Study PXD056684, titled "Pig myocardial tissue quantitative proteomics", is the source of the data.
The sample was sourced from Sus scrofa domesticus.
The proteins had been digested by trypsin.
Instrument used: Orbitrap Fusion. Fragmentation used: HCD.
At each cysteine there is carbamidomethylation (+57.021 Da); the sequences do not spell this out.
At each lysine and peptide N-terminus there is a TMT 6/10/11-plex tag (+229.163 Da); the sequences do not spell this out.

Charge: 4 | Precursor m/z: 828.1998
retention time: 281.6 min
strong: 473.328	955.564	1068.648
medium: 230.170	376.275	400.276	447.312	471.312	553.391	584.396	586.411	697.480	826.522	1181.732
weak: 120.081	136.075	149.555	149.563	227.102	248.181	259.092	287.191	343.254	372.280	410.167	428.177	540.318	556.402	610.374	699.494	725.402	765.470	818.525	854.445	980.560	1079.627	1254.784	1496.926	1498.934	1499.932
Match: LPIPDSQVITINPELPVEEAAEDYAK
Certainty: 0.90
Modified residues: only the fixed ones | Molecular formula: C144[13C]8H243N31[15N]2O48 | Share of listed intensity explained: 27% | Cleavages seen: 10 of 25 | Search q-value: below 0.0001 | Protein's organism: Sus scrofa
Peak labels: 376.275 [y1], 447.312 [y2], 610.374 [y3], 725.402 [y4], 854.445 [y5], 343.254 [b1], 553.391 [b3], 765.470 [b5], 980.560 [b7], 1079.627 [b8], 428.177 [internal PDSQ], 136.075 [Y immonium], 230.170 [whole tag]
Further peaks fit a co-eluting peptide: GLALLEELLPK/2 at m/z 827.53, with 400.276 [b2], 471.312 [b3], 473.328 [y2], 584.396 [b4], 586.411 [y3], 697.480 [b5], 699.494 [y4], 826.522 [b6], 955.564 [b7], 1068.648 [b8], 1181.732 [b9], 1254.784 [y9]